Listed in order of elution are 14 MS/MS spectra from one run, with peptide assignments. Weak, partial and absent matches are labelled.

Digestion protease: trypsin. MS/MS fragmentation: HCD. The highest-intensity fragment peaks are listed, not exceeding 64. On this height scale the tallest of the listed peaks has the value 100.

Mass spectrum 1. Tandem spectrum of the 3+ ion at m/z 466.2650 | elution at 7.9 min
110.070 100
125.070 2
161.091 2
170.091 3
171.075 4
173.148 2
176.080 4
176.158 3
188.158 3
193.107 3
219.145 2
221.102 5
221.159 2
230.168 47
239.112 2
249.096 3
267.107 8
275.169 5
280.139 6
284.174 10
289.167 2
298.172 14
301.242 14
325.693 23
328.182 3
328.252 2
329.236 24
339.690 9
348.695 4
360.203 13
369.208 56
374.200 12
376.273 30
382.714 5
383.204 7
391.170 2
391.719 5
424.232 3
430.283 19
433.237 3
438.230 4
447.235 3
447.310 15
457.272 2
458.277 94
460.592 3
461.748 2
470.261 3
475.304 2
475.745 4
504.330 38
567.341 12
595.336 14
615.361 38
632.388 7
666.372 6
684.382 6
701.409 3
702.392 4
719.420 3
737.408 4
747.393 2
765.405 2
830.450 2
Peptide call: [+229.1629]-VEHT[-18.0106]SQGAK[+229.1629]
ID confidence: moderate
Close rivals: [+229.1629]-VEHTS[-18.0106]QGAK[+229.1629] - very weak
The peaks do not settle the modification site.
Neutral mass: 1395.773 Da
Ions assigned under the best match:
- 110.070: Imm-H
- 171.075: int T[-18.0106]S
- 193.107: int HT[-18.0106]-CO
- 221.102: int HT[-18.0106]
- 230.168: tag ion
- 239.112: int EH-CO
- 249.096: int EH-H2O
- 267.107: int EH
- 289.167: b3-H2O²⁺
- 298.172: b3²⁺
- 301.242: a1
- 329.236: b1
- 339.690: b4²⁺
- 374.200: b5-H2O²⁺
- 376.273: y1
- 383.204: b5²⁺
- 430.283: a2
- 438.230: b6-H2O²⁺
- 447.235: b6²⁺
- 447.310: y2
- 458.277: b2
- 460.592: prec-NH3³⁺
- 461.748: y7-NH3²⁺
- 470.261: y7²⁺
- 475.745: b7²⁺
- 504.330: y3
- 567.341: a3
- 595.336: b3
- 615.361: y4-NH3
- 632.388: y4
- 701.409: y5-H2O
- 702.392: y5-NH3
- 719.420: y5
- 737.408: a5
- 747.393: b5-H2O
- 765.405: b5

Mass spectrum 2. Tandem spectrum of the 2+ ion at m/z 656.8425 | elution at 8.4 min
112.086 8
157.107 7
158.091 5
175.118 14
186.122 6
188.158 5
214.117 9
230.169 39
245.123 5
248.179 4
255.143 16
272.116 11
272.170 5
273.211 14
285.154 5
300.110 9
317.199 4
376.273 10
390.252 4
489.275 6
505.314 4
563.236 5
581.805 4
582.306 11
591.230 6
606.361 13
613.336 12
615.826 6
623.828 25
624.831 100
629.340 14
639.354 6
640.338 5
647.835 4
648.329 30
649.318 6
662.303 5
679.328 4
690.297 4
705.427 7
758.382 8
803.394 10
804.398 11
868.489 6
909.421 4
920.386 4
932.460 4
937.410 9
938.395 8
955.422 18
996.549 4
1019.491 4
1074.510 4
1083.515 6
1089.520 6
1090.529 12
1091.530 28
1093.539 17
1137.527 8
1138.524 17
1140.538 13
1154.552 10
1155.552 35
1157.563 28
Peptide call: RC[+57.0215]QYVTEK[+229.1629]
ID confidence: strong
PTMs: carbamidomethylation on C2 and a TMT 6/10/11-plex tag on K8 | Calculated monoisotopic mass: 1311.6808 Da | Intensity explained: 22% | Neutral mass: 1311.670 Da
Ions assigned:
- 112.086: Imm-R-NH3
- 230.169: tag ion
- 300.110: b2-NH3
- 376.273: y1
- 505.314: y2
- 591.230: b4-NH3
- 606.361: y3
- 647.835: prec-H2O²⁺
- 648.329: prec-NH3²⁺
- 690.297: b5-NH3
- 705.427: y4
- 868.489: y5
- 909.421: a7
- 920.386: b7-NH3
- 937.410: b7
- 996.549: y6

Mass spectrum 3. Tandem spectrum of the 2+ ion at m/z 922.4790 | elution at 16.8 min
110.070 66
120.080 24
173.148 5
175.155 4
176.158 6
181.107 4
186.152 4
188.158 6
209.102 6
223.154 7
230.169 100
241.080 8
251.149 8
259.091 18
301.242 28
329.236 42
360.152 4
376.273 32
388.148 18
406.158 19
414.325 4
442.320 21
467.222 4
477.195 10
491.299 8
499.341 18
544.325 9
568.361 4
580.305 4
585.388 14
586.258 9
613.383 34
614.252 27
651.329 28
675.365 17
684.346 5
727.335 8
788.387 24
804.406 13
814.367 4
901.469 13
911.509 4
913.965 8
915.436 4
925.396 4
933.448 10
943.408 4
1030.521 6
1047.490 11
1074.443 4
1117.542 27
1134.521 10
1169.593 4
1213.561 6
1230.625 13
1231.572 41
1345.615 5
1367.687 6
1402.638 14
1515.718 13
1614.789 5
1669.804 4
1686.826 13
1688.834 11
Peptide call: [+229.1629]-VLGNPSNEEMN[-17.0265]AK[+229.1629]
ID confidence: moderate
Neutral mass: 1842.943 Da
Ions assigned:
- 230.169: tag ion
- 301.242: a1
- 329.236: b1
- 376.273: y1
- 414.325: a2
- 442.320: b2
- 499.341: b3
- 544.325: y3
- 585.388: a4
- 613.383: b4
- 675.365: y4
- 804.406: y5
- 911.509: b7
- 913.965: prec-NH3²⁺
- 915.436: y6-H2O
- 933.448: y6
- 1047.490: y7
- 1134.521: y8
- 1169.593: b9
- 1213.561: y9-H2O
- 1231.572: y9
- 1345.615: y10
- 1402.638: y11
- 1515.718: y12

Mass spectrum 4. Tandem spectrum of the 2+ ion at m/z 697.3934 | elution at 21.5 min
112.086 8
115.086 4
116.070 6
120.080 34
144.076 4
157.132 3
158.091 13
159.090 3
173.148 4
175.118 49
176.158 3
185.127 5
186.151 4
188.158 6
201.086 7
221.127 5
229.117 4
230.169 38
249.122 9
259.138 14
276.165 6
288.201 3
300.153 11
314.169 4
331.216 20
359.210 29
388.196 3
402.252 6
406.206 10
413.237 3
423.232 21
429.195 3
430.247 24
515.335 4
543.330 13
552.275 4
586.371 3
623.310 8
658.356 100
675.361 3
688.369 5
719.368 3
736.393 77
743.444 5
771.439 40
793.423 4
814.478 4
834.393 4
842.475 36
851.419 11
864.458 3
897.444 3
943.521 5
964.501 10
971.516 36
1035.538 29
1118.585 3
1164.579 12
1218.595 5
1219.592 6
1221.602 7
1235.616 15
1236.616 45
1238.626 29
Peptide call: [+229.1629]-TGIYEALELR
ID confidence: weak
Neutral mass: 1392.772 Da
Ions assigned:
- 112.086: Imm-R-NH3
- 158.091: y1-NH3
- 175.118: y1
- 230.169: tag ion
- 288.201: y2
- 331.216: b1
- 793.423: b5
- 864.458: b6

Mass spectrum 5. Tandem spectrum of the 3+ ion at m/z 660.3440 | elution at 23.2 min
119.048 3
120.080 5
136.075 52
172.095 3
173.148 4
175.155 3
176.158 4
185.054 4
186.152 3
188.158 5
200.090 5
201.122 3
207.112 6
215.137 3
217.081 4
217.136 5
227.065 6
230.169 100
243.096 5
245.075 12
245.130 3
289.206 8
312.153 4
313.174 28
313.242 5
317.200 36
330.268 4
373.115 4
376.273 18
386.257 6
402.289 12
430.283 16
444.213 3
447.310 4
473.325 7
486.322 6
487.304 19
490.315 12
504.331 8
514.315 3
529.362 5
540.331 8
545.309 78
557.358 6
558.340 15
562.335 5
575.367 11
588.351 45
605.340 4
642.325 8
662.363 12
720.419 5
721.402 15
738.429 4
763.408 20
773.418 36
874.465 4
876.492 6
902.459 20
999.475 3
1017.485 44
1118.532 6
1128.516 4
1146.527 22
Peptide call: [+229.1629]-SIDDLEDE[-18.0106]LYAQK[+229.1629]
ID confidence: moderate
Neutral mass: 1978.010 Da
Ions assigned:
- 136.075: Imm-Y
- 217.081: int ED-CO
- 227.065: int DE[-18.0106]
- 230.169: tag ion
- 245.075: int ED
- 289.206: a1
- 317.200: b1
- 376.273: y1
- 402.289: a2
- 430.283: b2
- 486.322: y2-H2O
- 487.304: y2-NH3
- 504.331: y2
- 545.309: b3
- 557.358: y3-H2O
- 558.340: y3-NH3
- 575.367: y3
- 642.325: b4-H2O
- 720.419: y4-H2O
- 721.402: y4-NH3
- 738.429: y4
- 773.418: b5
- 874.465: a6
- 902.459: b6
- 999.475: b7-H2O
- 1017.485: b7
- 1128.516: b8

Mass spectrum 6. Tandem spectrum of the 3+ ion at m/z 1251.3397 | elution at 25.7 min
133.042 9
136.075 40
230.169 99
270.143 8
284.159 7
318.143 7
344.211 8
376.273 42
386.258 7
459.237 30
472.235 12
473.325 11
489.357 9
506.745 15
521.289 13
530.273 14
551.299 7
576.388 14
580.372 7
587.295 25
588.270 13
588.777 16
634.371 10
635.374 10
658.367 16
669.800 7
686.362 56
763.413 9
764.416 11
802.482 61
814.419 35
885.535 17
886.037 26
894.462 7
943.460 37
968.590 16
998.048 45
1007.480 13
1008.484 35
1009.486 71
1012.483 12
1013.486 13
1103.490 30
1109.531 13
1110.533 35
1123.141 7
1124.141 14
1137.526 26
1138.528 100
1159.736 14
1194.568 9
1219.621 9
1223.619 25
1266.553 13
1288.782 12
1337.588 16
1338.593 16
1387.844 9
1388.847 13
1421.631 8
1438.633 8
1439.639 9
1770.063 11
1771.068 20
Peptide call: [+229.1629]-NDAGVQEC[+57.0215]YATLSVLEPATIVEK[+229.1629]PESIK[+229.1629] as its M+3 isotope
ID confidence: very strong
PTMs: a TMT 6/10/11-plex tag on the N-terminus, carbamidomethylation on C8, a TMT 6/10/11-plex tag on K23 and a TMT 6/10/11-plex tag on K28 | Calculated monoisotopic mass: 3748.0213 Da | Intensity explained: 54% | Neutral mass: 3750.997 Da (M+3 peak)
Ions assigned:
- 133.042: Imm-C(cam)
- 136.075: Imm-Y
- 230.169: tag ion
- 270.143: int PAT
- 344.211: b1
- 376.273: y1
- 459.237: b2
- 489.357: y2
- 530.273: b3
- 576.388: y3
- 580.372: y6²⁺
- 587.295: b4
- 658.367: a5
- 686.362: b5
- 802.482: y5
- 814.419: b6
- 885.535: y12²⁺
- 886.037: y12²⁺ isotope
- 943.460: b7
- 1103.490: b8
- 1159.736: y6
- 1266.553: b9
- 1288.782: y7
- 1337.588: b10
- 1338.593: b10 isotope
- 1387.844: y8
- 1388.847: y8 isotope
- 1438.633: b11
- 1439.639: b11 isotope
- 1770.063: y12
- 1771.068: y12 isotope

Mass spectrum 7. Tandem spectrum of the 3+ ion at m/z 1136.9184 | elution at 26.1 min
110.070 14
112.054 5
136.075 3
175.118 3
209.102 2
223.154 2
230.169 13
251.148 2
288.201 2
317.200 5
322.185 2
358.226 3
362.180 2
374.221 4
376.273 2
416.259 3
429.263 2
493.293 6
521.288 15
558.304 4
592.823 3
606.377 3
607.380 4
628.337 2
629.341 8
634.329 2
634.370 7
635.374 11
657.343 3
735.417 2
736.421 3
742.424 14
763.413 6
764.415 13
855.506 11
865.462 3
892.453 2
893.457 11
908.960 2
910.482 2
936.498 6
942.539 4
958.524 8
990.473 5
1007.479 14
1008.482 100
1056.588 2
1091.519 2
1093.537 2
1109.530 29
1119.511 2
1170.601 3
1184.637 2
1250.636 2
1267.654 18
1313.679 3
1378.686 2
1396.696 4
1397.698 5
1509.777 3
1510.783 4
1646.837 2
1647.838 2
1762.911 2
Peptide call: [+229.1629]-QAEAILSNQEYTLAHLEPPDSLAAAEAGIR as its M+1 isotope
ID confidence: very strong
PTMs: a TMT 6/10/11-plex tag on the N-terminus | Calculated monoisotopic mass: 3406.7572 Da | Intensity explained: 34% | Neutral mass: 3407.733 Da (M+1 peak)
Ions assigned:
- 110.070: Imm-H
- 136.075: Imm-Y
- 175.118: y1
- 230.169: tag ion
- 288.201: y2
- 322.185: int LAH
- 358.226: b1
- 416.259: y4
- 429.263: b2
- 558.304: b3
- 629.341: b4
- 634.329: y13²⁺
- 742.424: b5
- 855.506: b6
- 942.539: b7
- 958.524: y10
- 1056.588: b8
- 1170.601: y12
- 1184.637: b9
- 1250.636: y13-NH3
- 1267.654: y13
- 1313.679: b10
- 1378.686: y14-H2O
- 1396.696: y14
- 1397.698: y14 isotope
- 1509.777: y15
- 1510.783: y15 isotope
- 1646.837: y16
- 1647.838: y16 isotope

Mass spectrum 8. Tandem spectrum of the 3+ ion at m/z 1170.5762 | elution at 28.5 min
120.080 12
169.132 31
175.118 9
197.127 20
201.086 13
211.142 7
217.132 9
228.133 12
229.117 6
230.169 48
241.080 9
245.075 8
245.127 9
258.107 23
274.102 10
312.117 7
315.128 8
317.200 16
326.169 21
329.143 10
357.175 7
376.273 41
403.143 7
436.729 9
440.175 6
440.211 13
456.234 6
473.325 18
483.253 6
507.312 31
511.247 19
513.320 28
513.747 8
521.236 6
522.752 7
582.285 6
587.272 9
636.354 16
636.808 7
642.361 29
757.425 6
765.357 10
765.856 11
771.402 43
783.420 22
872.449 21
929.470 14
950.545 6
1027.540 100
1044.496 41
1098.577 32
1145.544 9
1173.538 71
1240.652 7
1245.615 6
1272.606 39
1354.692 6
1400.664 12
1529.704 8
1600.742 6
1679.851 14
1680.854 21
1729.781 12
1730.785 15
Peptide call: [+229.1629]-SPVEETGDEVQEAEVPVENAAAPFFEMK[+229.1629] as its M+2 isotope
ID confidence: very strong
PTMs: a TMT 6/10/11-plex tag on the N-terminus and a TMT 6/10/11-plex tag on K28 | Calculated monoisotopic mass: 3506.7169 Da | Intensity explained: 87% | Neutral mass: 3508.707 Da (M+2 peak)
Ions assigned:
- 120.080: Imm-F
- 169.132: int PV-CO
- 197.127: int PV
- 201.086: int EA
- 217.132: int PF-CO
- 228.133: int VQ
- 229.117: int VE
- 230.169: tag ion
- 245.075: int DE
- 245.127: int PF
- 258.107: int QE
- 274.102: int TGD
- 315.128: int ENA
- 317.200: b1
- 326.169: int PVE
- 329.143: int QEA
- 357.175: int EVQ
- 376.273: y1
- 403.143: int ETGD
- 440.211: int PVEN
- 507.312: y2
- 511.247: int PVENA
- 513.320: b3
- 521.236: int PFFE
- 582.285: int PVENAA
- 636.354: y3
- 642.361: b4
- 771.402: b5
- 783.420: y4
- 872.449: b6
- 929.470: b7
- 1027.540: y6
- 1044.496: b8
- 1098.577: y7
- 1145.544: a9
- 1173.538: b9
- 1240.652: y9
- 1272.606: b10
- 1354.692: y10
- 1400.664: b11
- 1529.704: b12
- 1600.742: b13
- 1679.851: y13
- 1680.854: y13 isotope
- 1729.781: b14
- 1730.785: b14 isotope

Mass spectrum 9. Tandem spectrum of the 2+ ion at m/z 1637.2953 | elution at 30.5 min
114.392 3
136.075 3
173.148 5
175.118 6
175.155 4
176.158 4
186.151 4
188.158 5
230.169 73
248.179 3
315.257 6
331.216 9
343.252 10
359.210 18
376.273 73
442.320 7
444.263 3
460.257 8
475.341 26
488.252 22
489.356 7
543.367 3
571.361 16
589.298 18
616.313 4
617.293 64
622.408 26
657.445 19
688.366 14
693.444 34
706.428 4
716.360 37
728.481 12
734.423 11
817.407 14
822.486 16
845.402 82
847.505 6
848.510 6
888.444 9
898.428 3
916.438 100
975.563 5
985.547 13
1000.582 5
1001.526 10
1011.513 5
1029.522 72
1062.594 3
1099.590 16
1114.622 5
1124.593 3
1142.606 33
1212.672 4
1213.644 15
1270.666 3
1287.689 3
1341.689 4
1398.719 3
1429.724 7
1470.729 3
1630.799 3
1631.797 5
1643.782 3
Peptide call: [+229.1629]-EEEVEALLAGQEDSNGC[+57.0215]INYEAFVK[+229.1629] as its M+1 isotope
ID confidence: strong
PTMs: a TMT 6/10/11-plex tag on the N-terminus, carbamidomethylation on C17 and a TMT 6/10/11-plex tag on K25 | Calculated monoisotopic mass: 3271.5960 Da | Intensity explained: 83% | Neutral mass: 3272.576 Da (M+1 peak)
Ions assigned:
- 136.075: Imm-Y
- 230.169: tag ion
- 331.216: a1
- 359.210: b1
- 376.273: y1
- 460.257: a2
- 475.341: y2
- 488.252: b2
- 589.298: a3
- 617.293: b3
- 622.408: y3
- 688.366: a4
- 693.444: y4
- 716.360: b4
- 817.407: a5
- 822.486: y5
- 845.402: b5
- 888.444: a6
- 898.428: b6-H2O
- 916.438: b6
- 985.547: y6
- 1001.526: a7
- 1011.513: b7-H2O
- 1029.522: b7
- 1099.590: y7
- 1124.593: b8-H2O
- 1142.606: b8
- 1212.672: y8
- 1213.644: b9
- 1270.666: b10
- 1398.719: b11
- 1429.724: y10
- 1630.799: y12
- 1631.797: y12 isotope

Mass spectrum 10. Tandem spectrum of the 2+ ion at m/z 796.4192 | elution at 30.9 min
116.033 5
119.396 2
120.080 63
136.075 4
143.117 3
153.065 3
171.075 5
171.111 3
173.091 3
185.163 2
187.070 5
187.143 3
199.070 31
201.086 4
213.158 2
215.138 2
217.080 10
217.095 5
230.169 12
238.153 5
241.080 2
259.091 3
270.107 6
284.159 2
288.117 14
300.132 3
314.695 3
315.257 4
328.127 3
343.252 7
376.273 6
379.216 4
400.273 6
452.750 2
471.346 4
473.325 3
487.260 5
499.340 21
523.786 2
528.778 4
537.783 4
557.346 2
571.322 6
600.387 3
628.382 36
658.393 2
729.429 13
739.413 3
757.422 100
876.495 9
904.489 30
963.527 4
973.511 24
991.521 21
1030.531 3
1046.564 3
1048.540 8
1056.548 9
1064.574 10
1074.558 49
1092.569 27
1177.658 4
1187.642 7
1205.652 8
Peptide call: [+229.1629]-IGVEEFSTLVAES[-18.0106]
ID confidence: weak
Close rivals: [+229.1629]-IGVEEFSTLVAE[-18.0106]S - very weak
The peaks do not settle the modification site.
Neutral mass: 1590.824 Da
Ions assigned under the best match:
- 120.080: Imm-F
- 143.117: int VA-CO
- 171.111: int VA
- 173.091: int AE-CO
- 185.163: int LV-CO
- 187.143: int TL-CO
- 199.070: y2-H2O
- 201.086: int AE
- 213.158: int LV
- 215.138: int TL
- 217.080: y2
- 230.169: tag ion
- 241.080: int EE-H2O
- 259.091: int EE
- 270.107: y3-H2O
- 288.117: y3
- 315.257: a1
- 343.252: b1
- 400.273: b2
- 471.346: a3
- 499.340: b3
- 600.387: a4
- 628.382: b4
- 729.429: a5
- 739.413: b5-H2O
- 757.422: b5
- 876.495: a6
- 904.489: b6
- 963.527: a7
- 973.511: b7-H2O
- 991.521: b7
- 1064.574: a8
- 1074.558: b8-H2O
- 1092.569: b8
- 1177.658: a9
- 1187.642: b9-H2O
- 1205.652: b9

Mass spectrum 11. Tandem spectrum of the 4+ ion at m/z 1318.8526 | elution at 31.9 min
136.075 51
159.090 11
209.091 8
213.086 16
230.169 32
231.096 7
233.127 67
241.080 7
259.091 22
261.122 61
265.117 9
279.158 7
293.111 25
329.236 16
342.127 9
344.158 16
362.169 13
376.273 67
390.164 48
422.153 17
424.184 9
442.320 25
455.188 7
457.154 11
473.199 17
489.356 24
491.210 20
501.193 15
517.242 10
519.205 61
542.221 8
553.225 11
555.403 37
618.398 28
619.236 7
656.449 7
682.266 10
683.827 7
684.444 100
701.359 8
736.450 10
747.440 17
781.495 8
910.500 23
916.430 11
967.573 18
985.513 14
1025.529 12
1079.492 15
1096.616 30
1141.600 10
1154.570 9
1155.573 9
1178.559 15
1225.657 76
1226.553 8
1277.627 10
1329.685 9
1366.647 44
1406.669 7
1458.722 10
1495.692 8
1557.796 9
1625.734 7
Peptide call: [+229.1629]-VLIEPWEEPYEELETEPYTEPYEEPYYEEPDEDYEEIK[+229.1629] as its M+1 isotope
ID confidence: strong
PTMs: a TMT 6/10/11-plex tag on the N-terminus and a TMT 6/10/11-plex tag on K38 | Calculated monoisotopic mass: 5270.4001 Da | Intensity explained: 84% | Neutral mass: 5271.381 Da (M+1 peak)
Ions assigned:
- 136.075: Imm-Y
- 159.090: Imm-W
- 213.086: int PD
- 230.169: tag ion
- 231.096: int ET
- 233.127: int PY-CO
- 241.080: int EE-H2O
- 259.091: int EE
- 261.122: int PY
- 265.117: int YT
- 293.111: int YE
- 329.236: b1
- 342.127: int EPD
- 344.158: int PYT-H2O
- 362.169: int PYT
- 376.273: y1
- 390.164: int EPY
- 422.153: int YEE
- 424.184: int PYY
- 442.320: b2
- 457.154: int PDED
- 489.356: y2
- 491.210: int TEPY
- 519.205: int EEPY
- 542.221: int EPWE
- 553.225: int EPYY
- 555.403: b3
- 618.398: y3
- 656.449: a4
- 682.266: int PYYEE
- 683.827: y9²⁺
- 684.444: b4
- 747.440: y4
- 781.495: b5
- 910.500: y5
- 967.573: b6
- 1025.529: y6
- 1096.616: b7
- 1154.570: y7
- 1155.573: y7 isotope
- 1225.657: b8
- 1366.647: y9
- 1495.692: y10

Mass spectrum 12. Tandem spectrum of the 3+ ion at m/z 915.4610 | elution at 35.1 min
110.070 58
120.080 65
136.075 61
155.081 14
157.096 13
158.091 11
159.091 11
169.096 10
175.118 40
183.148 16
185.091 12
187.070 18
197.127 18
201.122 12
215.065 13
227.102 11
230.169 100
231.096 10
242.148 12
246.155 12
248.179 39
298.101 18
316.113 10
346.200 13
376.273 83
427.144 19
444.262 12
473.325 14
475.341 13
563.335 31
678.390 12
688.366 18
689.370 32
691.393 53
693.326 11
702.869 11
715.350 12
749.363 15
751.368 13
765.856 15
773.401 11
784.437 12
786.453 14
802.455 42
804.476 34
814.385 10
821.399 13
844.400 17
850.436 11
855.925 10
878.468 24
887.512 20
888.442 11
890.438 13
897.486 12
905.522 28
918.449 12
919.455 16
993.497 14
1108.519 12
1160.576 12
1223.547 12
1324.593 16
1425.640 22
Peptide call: [+229.1629]-GLYQLTIN[+0.9840]SVTTDDDAEYAVVAR
ID confidence: moderate
Close rivals: [+229.1629]-GLYQLTINSVTTDDDAEYAVVAR as its M+1 isotope - very weak
The extra dalton could be deamidation or an isotope peak.
Neutral mass: 2743.361 Da
Ions assigned under the best match:
- 136.075: Imm-Y
- 158.091: y1-NH3
- 175.118: y1
- 230.169: tag ion
- 246.155: y2
- 298.101: int DAE-H2O
- 316.113: int DAE
- 563.335: b3
- 678.390: y6
- 691.393: b4
- 804.476: b5
- 878.468: y8
- 887.512: b6-H2O
- 905.522: b6
- 993.497: y9
- 1108.519: y10
- 1223.547: y11
- 1324.593: y12
- 1425.640: y13

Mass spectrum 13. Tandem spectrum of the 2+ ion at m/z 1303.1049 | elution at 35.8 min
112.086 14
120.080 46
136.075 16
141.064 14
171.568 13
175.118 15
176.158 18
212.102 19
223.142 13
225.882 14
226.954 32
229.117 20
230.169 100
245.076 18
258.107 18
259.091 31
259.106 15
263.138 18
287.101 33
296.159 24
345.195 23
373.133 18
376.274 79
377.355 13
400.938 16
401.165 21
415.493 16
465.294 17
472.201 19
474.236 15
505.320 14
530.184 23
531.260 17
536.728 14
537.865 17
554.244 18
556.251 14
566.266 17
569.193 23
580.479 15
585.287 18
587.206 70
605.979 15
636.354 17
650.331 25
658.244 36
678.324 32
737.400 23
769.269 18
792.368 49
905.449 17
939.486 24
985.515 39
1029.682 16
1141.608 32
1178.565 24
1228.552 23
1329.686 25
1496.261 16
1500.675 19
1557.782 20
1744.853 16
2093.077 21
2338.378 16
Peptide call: [+229.1629]-DEGFNITVGVDEETGFVYGGNR as its M+1 isotope
ID confidence: moderate
Neutral mass: 2604.195 Da (M+1 peak)
Ions assigned:
- 112.086: Imm-R-NH3
- 120.080: Imm-F
- 136.075: Imm-Y
- 175.118: y1
- 230.169: tag ion
- 345.195: b1
- 474.236: b2
- 531.260: b3
- 566.266: y5
- 650.331: a4
- 678.324: b4
- 792.368: b5
- 905.449: b6
- 1228.552: y11

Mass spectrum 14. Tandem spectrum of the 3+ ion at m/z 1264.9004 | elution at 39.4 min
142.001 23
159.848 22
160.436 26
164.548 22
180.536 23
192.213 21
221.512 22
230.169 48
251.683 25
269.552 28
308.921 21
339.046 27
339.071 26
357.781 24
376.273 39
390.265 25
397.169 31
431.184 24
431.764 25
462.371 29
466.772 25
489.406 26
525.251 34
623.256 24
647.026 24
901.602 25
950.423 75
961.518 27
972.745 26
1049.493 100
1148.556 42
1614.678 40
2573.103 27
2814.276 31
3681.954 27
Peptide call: [+229.1629]-AEEDEFVVLAC[+57.0215]DGIWDVMSNEELC[+57.0215]EFVNSR as its M+1 isotope
ID confidence: weak
Neutral mass: 3791.679 Da (M+1 peak)
Ions assigned:
- 230.169: tag ion
- 950.423: b6
- 1049.493: b7
- 1148.556: b8
- 1614.678: y13